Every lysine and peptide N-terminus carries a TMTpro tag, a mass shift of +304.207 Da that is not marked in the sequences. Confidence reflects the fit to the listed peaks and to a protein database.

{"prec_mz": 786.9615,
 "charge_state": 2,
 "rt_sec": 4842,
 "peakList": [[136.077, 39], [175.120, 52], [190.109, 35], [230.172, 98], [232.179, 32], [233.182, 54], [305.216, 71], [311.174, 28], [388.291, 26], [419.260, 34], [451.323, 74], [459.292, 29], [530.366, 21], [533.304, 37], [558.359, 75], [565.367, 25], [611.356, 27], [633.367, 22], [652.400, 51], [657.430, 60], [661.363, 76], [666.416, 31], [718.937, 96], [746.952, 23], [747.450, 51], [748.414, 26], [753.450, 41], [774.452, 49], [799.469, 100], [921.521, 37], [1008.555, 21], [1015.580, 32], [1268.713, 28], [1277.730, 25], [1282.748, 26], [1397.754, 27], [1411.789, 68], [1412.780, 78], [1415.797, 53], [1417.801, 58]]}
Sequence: NNQIFSNK, 99%
Modifications: only the fixed ones | Monoisotopic mass: 1571.8917 Da | Precursor mass error: +10.6 ppm | Share of listed intensity explained: 32% | Bonds covered: 7 of 7 | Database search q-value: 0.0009 | Protein match: F-box only protein 10 (Fbxo10, Q7TQF2) | Protein positions: 543-550 | Taxon: Mus musculus | Observed mass: 1571.908 Da
Peak labels:
305.216 → intact tag
419.260 → b1
451.323 → y1
533.304 → b2
565.367 → y2
633.367 → a3
652.400 → y3
661.363 → b3
774.452 → b4
799.469 → y4
921.521 → b5
1008.555 → b6

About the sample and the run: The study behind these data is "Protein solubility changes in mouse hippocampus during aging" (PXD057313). Taxon: Mus musculus. Digested with trypsin. Mass spectrometer Orbitrap Exploris 480, fragmentation HCD.